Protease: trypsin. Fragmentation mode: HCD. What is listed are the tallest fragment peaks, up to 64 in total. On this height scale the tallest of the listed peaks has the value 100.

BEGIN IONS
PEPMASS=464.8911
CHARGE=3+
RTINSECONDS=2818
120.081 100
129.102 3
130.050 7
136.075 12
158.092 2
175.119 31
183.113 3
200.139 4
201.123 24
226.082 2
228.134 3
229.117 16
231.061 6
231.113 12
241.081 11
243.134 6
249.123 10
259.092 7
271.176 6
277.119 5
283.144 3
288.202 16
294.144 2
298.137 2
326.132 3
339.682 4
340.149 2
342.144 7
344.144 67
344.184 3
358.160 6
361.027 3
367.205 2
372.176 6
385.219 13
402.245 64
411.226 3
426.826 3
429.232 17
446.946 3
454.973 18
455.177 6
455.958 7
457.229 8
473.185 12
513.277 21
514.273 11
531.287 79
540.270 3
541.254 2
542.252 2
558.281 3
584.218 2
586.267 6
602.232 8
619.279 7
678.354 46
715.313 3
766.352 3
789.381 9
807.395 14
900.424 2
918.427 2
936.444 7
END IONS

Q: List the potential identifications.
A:
#1 LDDIEEFENIR (confidence 0.99)

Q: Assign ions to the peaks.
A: 120.081 (F immonium), 158.092 (y1-NH3), 175.119 (y1), 200.139 (int. NI-CO), 201.123 (a2), 228.134 (int. NI), 229.117 (b2), 231.061 (int. DD), 241.081 (int. EE-H2O), 243.134 (int. IE), 249.123 (int. EF-CO), 259.092 (int. EE), 271.176 (y2-NH3), 277.119 (int. EF), 288.202 (y2), 326.132 (b3-H2O), 339.682 (y5++), 340.149 (int. DIE-H2O), 344.144 (b3), 358.160 (int. DIE), 372.176 (int. IEE), 385.219 (y3-NH3), 402.245 (y3), 429.232 (a4), 457.229 (b4), 473.185 (int. DDIE), 513.277 (y4-H2O), 531.287 (y4), 586.267 (b5), 678.354 (y5), 715.313 (b6), 789.381 (y6-H2O), 807.395 (y6), 918.427 (y7-H2O), 936.444 (y7)

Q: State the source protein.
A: Anaphase-promoting complex subunit CDC26 (CDC26, Q8NHZ8), residues 13 to 23.

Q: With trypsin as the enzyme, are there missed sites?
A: No site was missed.